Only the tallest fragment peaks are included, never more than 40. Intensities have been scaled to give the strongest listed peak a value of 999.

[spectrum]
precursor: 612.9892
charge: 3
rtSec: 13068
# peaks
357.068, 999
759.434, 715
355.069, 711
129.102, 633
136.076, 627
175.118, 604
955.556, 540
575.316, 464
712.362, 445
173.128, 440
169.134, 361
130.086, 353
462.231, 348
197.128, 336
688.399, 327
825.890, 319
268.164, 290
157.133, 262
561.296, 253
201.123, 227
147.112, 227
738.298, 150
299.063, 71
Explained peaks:
y1 +R: 175.118
y4 +SAE: 462.231
y5 +L: 575.316
y6 +L: 688.399
y7 +A: 759.434
y9 +PV: 955.556
int(PVA): 268.164
Suggested sequence: MQSSSTLFPVALLSAER - 90%
Modified residues: none; Chemical formula: C80H133N21O26S; Calculated monoisotopic mass: 1835.9451 Da; Mass error: +0.3 ppm; Explained intensity: 34%; Bond coverage: 6 of 16; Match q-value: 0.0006; From protein: Lipase (PP_2083, Q88L52); Organism: Pseudomonas putida; Precursor neutral mass: 1835.946 Da; Residues the ladder does not order: M1-F8, P9-V10, S14-E16

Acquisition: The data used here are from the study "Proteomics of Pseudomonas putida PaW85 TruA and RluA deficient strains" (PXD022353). The specimen is from Pseudomonas putida KT2440. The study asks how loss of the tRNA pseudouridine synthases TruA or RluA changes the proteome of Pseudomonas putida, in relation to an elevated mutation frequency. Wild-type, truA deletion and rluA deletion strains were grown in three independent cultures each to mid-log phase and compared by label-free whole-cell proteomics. Experimental condition: strain: PaW85 (KT2440 isogenic); material: whole cells; genotype: rluA deletion; medium: M9 glucose + casamino acids; time: mid-log phase. Proteolysis: trypsin. MS instrument: LTQ Orbitrap XL.